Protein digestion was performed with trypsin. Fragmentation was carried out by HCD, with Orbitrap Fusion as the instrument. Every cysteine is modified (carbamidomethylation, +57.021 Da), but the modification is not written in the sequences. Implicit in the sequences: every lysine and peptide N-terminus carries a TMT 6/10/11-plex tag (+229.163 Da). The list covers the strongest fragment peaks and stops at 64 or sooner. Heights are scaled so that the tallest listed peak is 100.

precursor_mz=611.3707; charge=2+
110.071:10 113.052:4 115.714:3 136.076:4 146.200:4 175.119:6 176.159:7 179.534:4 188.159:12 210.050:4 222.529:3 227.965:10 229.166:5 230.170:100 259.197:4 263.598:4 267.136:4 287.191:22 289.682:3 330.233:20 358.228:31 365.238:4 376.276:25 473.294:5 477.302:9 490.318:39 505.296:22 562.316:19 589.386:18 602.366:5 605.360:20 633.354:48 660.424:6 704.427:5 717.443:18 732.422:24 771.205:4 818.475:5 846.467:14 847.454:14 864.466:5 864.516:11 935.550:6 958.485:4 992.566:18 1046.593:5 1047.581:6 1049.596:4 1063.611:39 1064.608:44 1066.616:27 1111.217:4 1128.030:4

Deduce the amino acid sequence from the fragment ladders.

Precursor m/z 611.3707, charge 2+, neutral mass 1220.727 Da.

y series, read from the C-terminus, beginning at water plus a proton (19.018):
y1 376.276: +357.258 = K(+229.16)
y2 490.318: +114.042 = N
y3 589.386: +99.068 = V
y4 660.424: +71.038 = A
y5 717.443: +57.019 = G
y6 864.516: +147.073 = F
y7 935.550: +71.034 = A
From the last y ion up to MH+: 286.18 = G with the terminal +229.16

b series from the N-terminal end, starting value H+ (1.007):
b1 287.191: +286.184 = G with the terminal +229.16
b2 358.228: +71.037 = A
b3 505.296: +147.068 = F
b4 562.316: +57.020 = G
b5 633.354: +71.038 = A
b6 732.422: +99.068 = V
b7 846.467: +114.045 = N
From the last b ion to the whole peptide (MH+, less water): 357.26 = K(+229.16)

Answer: the peptide is GAFGAVNK, with calculated mass 1220.728 Da.

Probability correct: 99%
Assigned peaks: y1 at 376.28, y2 at 490.32, y3 at 589.39, y4 at 660.42, y5 at 717.44, y6 at 864.52, y7 at 935.55, b1 at 287.19, b2 at 358.23, b3 at 505.30, b4 at 562.32, b5 at 633.35, b6 at 732.42, b7 at 846.47, y2-17 at 473.29, a1 at 259.20, a2 at 330.23, a3 at 477.30, a5 at 605.36, a6 at 704.43, a7 at 818.48, precursor-18^2 at 602.37, intact tag at 230.17